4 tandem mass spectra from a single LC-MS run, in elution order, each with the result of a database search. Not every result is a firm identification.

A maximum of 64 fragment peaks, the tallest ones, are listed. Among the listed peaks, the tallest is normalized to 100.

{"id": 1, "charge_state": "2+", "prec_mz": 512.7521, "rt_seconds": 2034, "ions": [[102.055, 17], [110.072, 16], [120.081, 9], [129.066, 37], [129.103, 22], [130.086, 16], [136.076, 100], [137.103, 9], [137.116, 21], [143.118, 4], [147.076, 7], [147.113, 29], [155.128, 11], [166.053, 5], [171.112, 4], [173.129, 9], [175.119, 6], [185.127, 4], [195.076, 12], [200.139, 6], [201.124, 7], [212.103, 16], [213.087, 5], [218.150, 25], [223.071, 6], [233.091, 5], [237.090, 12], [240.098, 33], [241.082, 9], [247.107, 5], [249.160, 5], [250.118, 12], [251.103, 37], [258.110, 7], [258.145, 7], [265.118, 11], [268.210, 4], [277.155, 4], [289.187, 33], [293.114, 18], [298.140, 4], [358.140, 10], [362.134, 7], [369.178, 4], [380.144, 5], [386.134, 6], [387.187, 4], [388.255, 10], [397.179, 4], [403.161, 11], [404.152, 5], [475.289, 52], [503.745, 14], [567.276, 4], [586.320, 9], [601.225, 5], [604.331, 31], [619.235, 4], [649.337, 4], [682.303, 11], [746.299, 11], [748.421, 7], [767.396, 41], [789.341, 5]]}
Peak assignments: 147.113 y1 +K; 218.150 y2 +A; 289.187 y3 +A; 388.255 y4 +V; 475.289 y5 +S; 604.331 y6 +E; 767.396 y7 +Y; 258.110 b2 +QQ(+0.98); 129.103 y1-H2O; 130.086 y1-NH3; 200.139 y2-H2O; 201.124 y2-NH3; 586.320 y6-H2O; 240.098 b2-H2O; 241.082 b2-NH3; 403.161 b3-H2O; 619.235 b5-H2O; 789.341 b7-H2O; 503.745 prec-H2O++; 143.118 internal-VA-CO; 171.112 internal-VA; 258.145 internal-SVA; 265.118 internal-Q(+0.98)Y-CO; 293.114 internal-Q(+0.98)Y; 362.134 internal-YES-H2O; 380.144 internal-YES; 387.187 internal-ESVA; 102.055 immonium E; 136.076 immonium Y
Top candidate: QQ(+0.98)YESVAAK (tentative, 55%); else Q(+0.98)QYESVAAK (tentative, 40%)
Protein: Vimentin (VIM, P08670)
Protein positions: 274-282
Neutral mass: 1023.490 Da

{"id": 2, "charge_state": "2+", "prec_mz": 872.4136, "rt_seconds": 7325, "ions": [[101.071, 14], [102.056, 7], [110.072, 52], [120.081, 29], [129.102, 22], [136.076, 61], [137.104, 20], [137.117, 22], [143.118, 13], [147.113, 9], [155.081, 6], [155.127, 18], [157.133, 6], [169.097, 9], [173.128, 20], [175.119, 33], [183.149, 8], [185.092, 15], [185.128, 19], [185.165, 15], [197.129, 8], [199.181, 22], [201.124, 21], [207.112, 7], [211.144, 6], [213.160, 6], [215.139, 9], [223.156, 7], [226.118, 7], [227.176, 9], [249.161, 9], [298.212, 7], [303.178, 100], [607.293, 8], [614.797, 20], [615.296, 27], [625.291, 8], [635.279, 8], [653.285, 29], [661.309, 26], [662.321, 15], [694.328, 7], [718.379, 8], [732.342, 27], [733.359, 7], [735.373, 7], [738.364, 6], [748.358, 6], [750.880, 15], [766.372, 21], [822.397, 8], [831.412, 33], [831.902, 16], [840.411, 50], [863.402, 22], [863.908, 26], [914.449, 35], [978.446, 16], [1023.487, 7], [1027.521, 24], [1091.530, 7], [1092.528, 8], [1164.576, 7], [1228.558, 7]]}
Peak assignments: 175.119 y1 +R; 303.178 y2 +Q; 661.309 y5 +GWD; 732.342 y6 +A; 831.412 y7 +V; 978.446 y8 +M(+15.99); 1091.530 y9 +L; 614.797 y10++ +H; 653.285 b6; 766.372 b7 +L; 914.449 y8-CH4SO; 635.279 b6-H2O; 748.358 b7-H2O; 102.056 a1; 625.291 a6; 840.411 prec-CH4SO++; 863.402 prec-H2O++; 101.071 immonium Q; 110.072 immonium H; 615.296 y10++ isotope; 863.908 prec-H2O++ isotope; 1092.528 y9 isotope
Top candidate: EDLSAHLM(+15.99)VAGWDQR (firm, 99%)
Elemental formula: C74H114N22O25S
Calculated mass: 1742.8046 Da
Share of listed intensity explained: 51%
Cleavages seen: 8 of 14
Protein: Proteasome subunit beta type-9 (PSMB9, P28065)
Protein positions: 112-126
Neutral mass: 1742.813 Da
Stretches of unproven order: E1-A5, G11-D13

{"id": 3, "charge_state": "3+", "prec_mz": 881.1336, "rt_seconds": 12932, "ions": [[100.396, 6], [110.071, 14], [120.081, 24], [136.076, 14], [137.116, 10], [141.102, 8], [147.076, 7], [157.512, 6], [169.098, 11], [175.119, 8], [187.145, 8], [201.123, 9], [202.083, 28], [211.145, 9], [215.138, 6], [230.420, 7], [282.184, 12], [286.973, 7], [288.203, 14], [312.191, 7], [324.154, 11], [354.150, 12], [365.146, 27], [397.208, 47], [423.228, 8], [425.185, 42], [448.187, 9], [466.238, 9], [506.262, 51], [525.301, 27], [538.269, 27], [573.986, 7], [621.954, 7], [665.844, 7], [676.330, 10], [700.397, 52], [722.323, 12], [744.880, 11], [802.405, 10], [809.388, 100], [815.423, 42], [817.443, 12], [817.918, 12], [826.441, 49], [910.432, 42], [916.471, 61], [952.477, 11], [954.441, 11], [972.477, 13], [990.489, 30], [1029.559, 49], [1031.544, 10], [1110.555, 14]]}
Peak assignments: 175.119 y1 +R; 288.203 y2 +L; 700.397 y6; 815.423 y7 +N(+0.98); 916.471 y8 +T; 1029.559 y9 +L; 826.441 y15++; 202.083 b2 +SN; 365.146 b3 +Y; 676.330 b6 +TPI; 990.489 b9 +TNV; 817.443 y15-H2O++; 448.187 b4-H2O; 972.477 b9-H2O; 187.145 internal-IT-CO; 201.123 internal-VT; 211.145 internal-PI; 215.138 internal-IT; 312.191 internal-TPI; 324.154 internal-PPE; 525.301 internal-PITNV; 136.076 immonium Y
Top candidate: SNYTPITNVPPEVTVLTN(+0.98)SPVELR (good, 90%)
Elemental formula: C117H189N29O40
Calculated mass: 2640.3647 Da
Share of listed intensity explained: 47%
Cleavages seen: 10 of 23
Protein: HLA class II histocompatibility antigen, DR alpha chain (HLA-DRA, P01903)
Protein positions: 102-125
Neutral mass: 2640.379 Da
Stretches of unproven order: S1-N2, T4-I6, T7-V9, P10-V15, S19-E22

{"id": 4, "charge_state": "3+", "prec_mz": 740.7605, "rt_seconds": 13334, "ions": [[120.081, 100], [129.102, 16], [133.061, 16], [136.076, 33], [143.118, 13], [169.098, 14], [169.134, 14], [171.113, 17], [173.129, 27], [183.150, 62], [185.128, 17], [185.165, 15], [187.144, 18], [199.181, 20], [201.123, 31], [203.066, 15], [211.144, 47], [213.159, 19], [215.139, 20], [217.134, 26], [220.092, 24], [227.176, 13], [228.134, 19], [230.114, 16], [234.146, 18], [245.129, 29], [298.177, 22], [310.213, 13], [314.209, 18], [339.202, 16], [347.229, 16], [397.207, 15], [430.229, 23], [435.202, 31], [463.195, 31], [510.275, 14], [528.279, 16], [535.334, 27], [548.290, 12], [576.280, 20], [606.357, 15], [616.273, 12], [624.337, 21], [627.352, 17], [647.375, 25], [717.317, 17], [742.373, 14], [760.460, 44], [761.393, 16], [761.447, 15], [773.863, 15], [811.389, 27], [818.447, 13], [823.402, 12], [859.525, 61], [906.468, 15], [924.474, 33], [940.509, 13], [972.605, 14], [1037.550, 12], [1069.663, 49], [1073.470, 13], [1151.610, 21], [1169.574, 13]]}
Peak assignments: 234.146 y2 +SK; 347.229 y3 +L; 647.375 y6 +NSV; 760.460 y7 +L; 859.525 y8 +V; 972.605 y9 +L; 1069.663 y10 +P; 535.334 y10++; 171.113 b2 +LG; 528.279 b6; 811.389 b9 +PGE; 924.474 b10 +L; 1037.550 b11 +L; 1151.610 b12 +N; 129.102 y1-H2O; 215.139 y4-NH3++; 761.447 y14-NH3++; 510.275 b6-H2O; 906.468 b10-H2O; 143.118 a2; 310.213 internal-PLV; 397.207 internal-PGEL; 624.337 internal-PGELLN
Top candidate: LGAGQTPGELLNPLVLNSVLSK (firm, 99%)
Elemental formula: C99H170N26O31
Calculated mass: 2219.2525 Da
Share of listed intensity explained: 36%
Cleavages seen: 12 of 21
Protein: Gamma-tubulin complex component 6 (TUBGCP6, Q96RT7)
Protein positions: 1543-1564
Neutral mass: 2219.260 Da
Stretches of unproven order: L1-G2, A3-T6, P7-E9, N17-V19, S21-K22

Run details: The sample was taken from Homo sapiens. Sample conditions: material: formalin-fixed paraffin-embedded tumor tissue; clinical group: diffuse large B-cell lymphoma; mixed: patient tumor and super-SILAC cell line standard; extract: tryptic peptides, strong anion exchange fractionation. Proteins were proteolysed with trypsin. Fragmented using HCD.